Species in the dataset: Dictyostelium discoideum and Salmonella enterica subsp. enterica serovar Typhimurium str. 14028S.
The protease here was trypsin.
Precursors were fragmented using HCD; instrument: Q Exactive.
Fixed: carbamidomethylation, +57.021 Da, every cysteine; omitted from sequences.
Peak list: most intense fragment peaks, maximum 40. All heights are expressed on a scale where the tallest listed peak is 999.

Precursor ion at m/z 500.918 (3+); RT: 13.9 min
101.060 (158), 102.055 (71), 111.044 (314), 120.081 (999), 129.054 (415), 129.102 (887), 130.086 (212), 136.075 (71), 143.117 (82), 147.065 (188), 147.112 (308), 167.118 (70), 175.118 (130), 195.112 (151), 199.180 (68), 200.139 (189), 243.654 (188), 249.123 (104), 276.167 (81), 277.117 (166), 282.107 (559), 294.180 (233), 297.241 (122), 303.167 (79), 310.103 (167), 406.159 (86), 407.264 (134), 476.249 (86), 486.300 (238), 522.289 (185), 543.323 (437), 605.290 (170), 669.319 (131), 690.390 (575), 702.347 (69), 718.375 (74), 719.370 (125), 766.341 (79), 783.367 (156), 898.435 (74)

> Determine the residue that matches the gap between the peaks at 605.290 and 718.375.
The interval measures 113.085 and matches leucine or isoleucine (L/I), residue mass 113.084.

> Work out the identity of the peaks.
y1: 147.112
y2: 294.180
y3: 407.264
y4: 522.289
y5: 669.319
y6: 783.367
b2: 200.139
b4: 476.249
b5: 605.290
b6: 718.375
y1-H2O: 129.102
y1-NH3: 130.086
y2-H2O: 276.167
y6-CH4SO: 719.370
y6-NH3: 766.341
internal FEE: 406.159
immonium E: 102.055
immonium F: 120.081

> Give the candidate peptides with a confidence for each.
- AKFEELNM(+15.99)DLFK - 99%

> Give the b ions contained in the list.
b2, b4, b5 and b6.

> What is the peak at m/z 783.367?
You are looking at y6 at m/z 783.367, which corresponds to the last 6 residues (NMDLFK), charge 1+.

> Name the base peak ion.
The ion immonium F accounts for m/z 120.081: the immonium ion of phenylalanine.